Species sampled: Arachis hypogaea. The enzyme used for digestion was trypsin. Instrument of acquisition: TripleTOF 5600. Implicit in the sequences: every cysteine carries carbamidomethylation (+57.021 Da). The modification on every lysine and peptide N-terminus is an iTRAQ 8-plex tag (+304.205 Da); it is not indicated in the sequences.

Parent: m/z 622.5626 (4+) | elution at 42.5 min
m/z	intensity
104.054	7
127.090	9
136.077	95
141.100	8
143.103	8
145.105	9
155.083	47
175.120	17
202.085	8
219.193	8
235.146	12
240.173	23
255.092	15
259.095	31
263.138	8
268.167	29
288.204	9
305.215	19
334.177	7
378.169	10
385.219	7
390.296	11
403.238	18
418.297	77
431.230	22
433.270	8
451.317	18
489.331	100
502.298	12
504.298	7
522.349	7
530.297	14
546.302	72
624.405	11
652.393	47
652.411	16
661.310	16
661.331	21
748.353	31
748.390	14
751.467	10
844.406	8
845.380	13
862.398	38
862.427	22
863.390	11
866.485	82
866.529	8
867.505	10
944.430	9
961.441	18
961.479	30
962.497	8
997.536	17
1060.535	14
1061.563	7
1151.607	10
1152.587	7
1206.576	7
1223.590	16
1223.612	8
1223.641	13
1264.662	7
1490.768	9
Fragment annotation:
ion	m/z
b2	489.331
imm Y	136.077
b5	866.485
b1	418.297
y5	546.302
b3	652.393
int(PG)	155.083
y8	862.398
y7	748.353
y9	961.479
int(PGI)	268.167
int(PGIY)	431.230
y6	661.331
intact tag	305.215
b6	997.536
y1	175.120
int(PGIYV)	530.297
y10	1060.535
y8-17	845.380
int(YV-28)	235.146
a3	624.405
a1	390.296
int(YVD)	378.169
b8	1151.607
b4	751.467
y9-17	944.430
y2	288.204
y14	1490.768
y8-18	844.406
int(YV)	263.138
y11	1223.612
imm M	104.054
y3-17	385.219
y11-17	1206.576
int(AYV)	334.177
ID: IAYVDMPGIYVVNSDGSNLR
Match confidence: secure
Modifications: only the fixed ones
Calculated mass: 2486.2782 Da
Mass error: -22.9 ppm
Explained intensity: 72%
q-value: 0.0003
Measured neutral mass: 2486.221 Da
Order taken from the database: P7-G8, G16-N18